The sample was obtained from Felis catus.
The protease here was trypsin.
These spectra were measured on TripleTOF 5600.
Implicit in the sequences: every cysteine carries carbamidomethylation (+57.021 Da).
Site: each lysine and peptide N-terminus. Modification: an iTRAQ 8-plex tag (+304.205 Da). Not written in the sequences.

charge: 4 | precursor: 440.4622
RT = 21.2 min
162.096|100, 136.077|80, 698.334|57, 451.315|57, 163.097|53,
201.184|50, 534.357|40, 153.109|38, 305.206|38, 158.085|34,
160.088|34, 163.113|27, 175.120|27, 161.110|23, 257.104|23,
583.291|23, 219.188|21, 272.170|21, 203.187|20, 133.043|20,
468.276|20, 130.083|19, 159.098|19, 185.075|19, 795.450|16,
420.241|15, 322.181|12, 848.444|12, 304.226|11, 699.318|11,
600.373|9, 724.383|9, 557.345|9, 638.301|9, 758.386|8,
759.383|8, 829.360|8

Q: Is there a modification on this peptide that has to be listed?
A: Yes. Modification entry: oxidation on M8.

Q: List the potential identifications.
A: YDDMATCM[+15.9949]K (prob. 95%)

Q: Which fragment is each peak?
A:
Imm-C(cam)	133.043
Imm-Y	136.077
y1	451.315
b1	468.276
y2-CH4SO	534.357
b3	698.334
y3	758.386
b4	829.360

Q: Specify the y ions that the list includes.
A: y1 and y3.